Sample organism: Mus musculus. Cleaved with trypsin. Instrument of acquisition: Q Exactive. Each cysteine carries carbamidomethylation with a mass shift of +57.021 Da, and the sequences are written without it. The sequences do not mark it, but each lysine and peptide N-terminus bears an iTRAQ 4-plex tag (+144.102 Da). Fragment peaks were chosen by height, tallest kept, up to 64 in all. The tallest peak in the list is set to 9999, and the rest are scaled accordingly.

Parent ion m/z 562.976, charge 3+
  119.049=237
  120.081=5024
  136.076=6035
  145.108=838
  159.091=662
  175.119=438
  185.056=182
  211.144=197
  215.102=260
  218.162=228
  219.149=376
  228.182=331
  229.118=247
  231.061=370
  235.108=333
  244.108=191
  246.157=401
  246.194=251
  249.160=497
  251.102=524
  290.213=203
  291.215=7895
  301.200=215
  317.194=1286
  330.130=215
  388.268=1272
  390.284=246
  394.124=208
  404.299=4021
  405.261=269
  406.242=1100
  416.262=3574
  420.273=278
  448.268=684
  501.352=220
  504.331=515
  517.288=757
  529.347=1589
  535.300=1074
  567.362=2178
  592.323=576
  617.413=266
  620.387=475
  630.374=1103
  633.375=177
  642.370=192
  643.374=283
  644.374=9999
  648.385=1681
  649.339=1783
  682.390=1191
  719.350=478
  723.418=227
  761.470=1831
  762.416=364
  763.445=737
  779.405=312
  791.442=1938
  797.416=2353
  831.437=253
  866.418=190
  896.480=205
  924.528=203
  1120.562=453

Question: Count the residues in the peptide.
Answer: Residue count: 12.

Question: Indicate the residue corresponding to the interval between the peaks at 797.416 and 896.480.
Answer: A residue mass of 99.068, that of valine (V), matches the observed gap of 99.064.

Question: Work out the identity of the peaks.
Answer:
y1 291.215
y2 404.299
y3 567.362
y4 682.390
y5 797.416
y6 896.480
b1 246.157
b2 317.194
b3 416.262
b4 529.347
b5 644.374
b6 791.442
b9 1120.562
y5-H2O 779.405
a1 218.162
a3 388.268
a4 501.352
a6 763.445
int(VD) 215.102
int(LD) 229.118
int(DD) 231.061
int(VDD) 330.130
int(DDY) 394.124
imm(F) 120.081
imm(Y) 136.076
tag ion 145.108

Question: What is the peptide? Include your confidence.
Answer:
#1 TAVLDFVDDYLK: 0.99

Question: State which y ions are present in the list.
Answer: y1, y2, y3, y4, y5 and y6.